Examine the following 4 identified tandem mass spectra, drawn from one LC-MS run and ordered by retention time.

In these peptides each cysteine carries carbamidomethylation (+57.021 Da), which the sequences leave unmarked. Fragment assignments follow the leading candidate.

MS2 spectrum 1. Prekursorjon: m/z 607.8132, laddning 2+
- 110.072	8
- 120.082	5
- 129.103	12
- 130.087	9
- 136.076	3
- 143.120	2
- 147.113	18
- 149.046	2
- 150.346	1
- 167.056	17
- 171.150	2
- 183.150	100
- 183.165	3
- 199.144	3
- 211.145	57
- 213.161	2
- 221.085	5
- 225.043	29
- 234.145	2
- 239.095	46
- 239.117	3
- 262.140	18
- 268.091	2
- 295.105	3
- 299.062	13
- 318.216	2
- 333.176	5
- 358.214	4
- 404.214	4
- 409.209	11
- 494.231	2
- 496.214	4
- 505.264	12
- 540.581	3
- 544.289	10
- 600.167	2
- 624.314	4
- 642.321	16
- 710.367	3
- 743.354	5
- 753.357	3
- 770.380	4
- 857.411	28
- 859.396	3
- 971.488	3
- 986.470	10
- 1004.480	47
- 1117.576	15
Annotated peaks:
mz,ion
147.113,y1 +K
262.140,y2 +D
333.176,y3 +A
404.214,y4 +A
505.264,y5 +T
642.321,y6 +H
770.380,y7 +Q
857.411,y8 +S
1004.480,y9 +F
1117.576,y10 +L
211.145,b2 +PL
358.214,b3 +F
710.367,b6 +SQH
129.103,y1-H2O
130.087,y1-NH3
624.314,y6-H2O
753.357,y7-NH3
986.470,y9-H2O
494.231,y9-NH3++
183.150,a2
110.072,imm(H)
120.082,imm(F)
Interpretation: PLFSQHTAADK - 0.99
Formula: C54H83N15O17 | Matched intensity: 68% | Species: Homo sapiens | Observed mass: 1213.612 Da

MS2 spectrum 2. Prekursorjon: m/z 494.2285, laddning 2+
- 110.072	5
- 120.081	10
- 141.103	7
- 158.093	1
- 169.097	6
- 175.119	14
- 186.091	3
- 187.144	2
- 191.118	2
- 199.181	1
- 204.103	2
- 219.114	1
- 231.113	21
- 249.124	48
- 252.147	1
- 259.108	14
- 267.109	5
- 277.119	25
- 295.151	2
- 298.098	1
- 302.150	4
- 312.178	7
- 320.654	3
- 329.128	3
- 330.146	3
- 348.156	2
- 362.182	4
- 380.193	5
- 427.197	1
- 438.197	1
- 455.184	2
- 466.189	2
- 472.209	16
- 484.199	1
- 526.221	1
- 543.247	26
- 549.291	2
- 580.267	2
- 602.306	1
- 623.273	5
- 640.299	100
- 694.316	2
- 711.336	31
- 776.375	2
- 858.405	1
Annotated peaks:
mz,ion
175.119,y1 +R
312.178,y2 +H
472.209,y3 +C
543.247,y4 +A
640.299,y5 +P
320.654,y5++
711.336,y6 +A
858.405,y7 +F
277.119,b2 +EF
348.156,b3 +A
158.093,y1-NH3
295.151,y2-NH3
455.184,y3-NH3
526.221,y4-NH3
623.273,y5-NH3
694.316,y6-NH3
259.108,b2-H2O
330.146,b3-H2O
427.197,b4-H2O
249.124,a2
141.103,internal AP-CO
169.097,internal AP
191.118,internal FA-CO
219.114,internal FA
298.098,internal CH
329.128,internal PAC
466.189,internal PACH
110.072,imm(H)
120.081,imm(F)
Interpretation: EFAPACHR - 0.99
Formula: C42H62N14O12S | Matched intensity: 86% | Species: Homo sapiens | Observed mass: 986.442 Da

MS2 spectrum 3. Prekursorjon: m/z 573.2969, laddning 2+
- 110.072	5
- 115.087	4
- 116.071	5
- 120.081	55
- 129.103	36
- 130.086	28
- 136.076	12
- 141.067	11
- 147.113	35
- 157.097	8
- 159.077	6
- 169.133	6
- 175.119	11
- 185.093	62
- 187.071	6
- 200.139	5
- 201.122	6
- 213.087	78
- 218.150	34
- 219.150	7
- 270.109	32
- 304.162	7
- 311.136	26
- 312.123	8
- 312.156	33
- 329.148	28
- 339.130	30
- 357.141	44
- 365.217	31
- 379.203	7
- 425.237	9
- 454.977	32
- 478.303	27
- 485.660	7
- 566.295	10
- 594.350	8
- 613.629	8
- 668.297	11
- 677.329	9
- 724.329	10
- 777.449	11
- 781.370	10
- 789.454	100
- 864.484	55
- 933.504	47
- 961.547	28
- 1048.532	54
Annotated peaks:
mz,ion
147.113,y1 +K
218.150,y2 +A
365.217,y3 +F
478.303,y4 +I
789.454,y7 +PVD
933.504,y9 +GS
1048.532,y10 +D
213.087,b2 +PD
270.109,b3 +G
357.141,b4 +S
781.370,b8
129.103,y1-H2O
130.086,y1-NH3
200.139,y2-H2O
201.122,y2-NH3
339.130,b4-H2O
185.093,a2
329.148,a4
312.156,internal PVD
425.237,internal PVDI
120.081,imm(F)
Interpretation: PDGSPVDIFAK - 0.99
Formula: C52H80N12O17 | Matched intensity: 71% | Species: Homo sapiens | Observed mass: 1144.579 Da

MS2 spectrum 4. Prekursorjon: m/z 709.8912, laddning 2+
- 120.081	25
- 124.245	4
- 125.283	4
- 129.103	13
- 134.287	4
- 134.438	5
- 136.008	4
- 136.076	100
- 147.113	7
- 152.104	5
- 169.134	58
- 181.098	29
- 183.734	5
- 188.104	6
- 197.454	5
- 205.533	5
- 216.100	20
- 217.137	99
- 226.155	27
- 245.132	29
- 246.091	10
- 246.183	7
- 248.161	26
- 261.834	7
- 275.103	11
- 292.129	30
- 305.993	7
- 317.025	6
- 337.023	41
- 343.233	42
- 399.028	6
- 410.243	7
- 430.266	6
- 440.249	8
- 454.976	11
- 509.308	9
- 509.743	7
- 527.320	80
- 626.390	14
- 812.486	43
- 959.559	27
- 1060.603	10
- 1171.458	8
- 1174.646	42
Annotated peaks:
mz,ion
246.183,y2 +KV
343.233,y3 +P
430.266,y4 +S
527.320,y5 +P
626.390,y6 +V
812.486,y8 +SV
959.559,y9 +F
1060.603,y10 +T
1174.646,y11 +N
245.132,b2 +IM
509.308,y5-H2O
217.137,a2
188.104,internal NT-CO
216.100,internal NT
226.155,internal PK
246.091,internal MN
410.243,internal PSPK
120.081,imm(F)
Interpretation: IMNTFSVVPSPKV - 0.99
Formula: C65H107N15O18S | Matched intensity: 55% | Observed mass: 1417.768 Da

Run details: The sample was sourced from Homo sapiens. Experimental condition: strain: HEK293T; material: cells; method: Q Exactive, data-dependent MS/MS. Peptides were fragmented with HCD.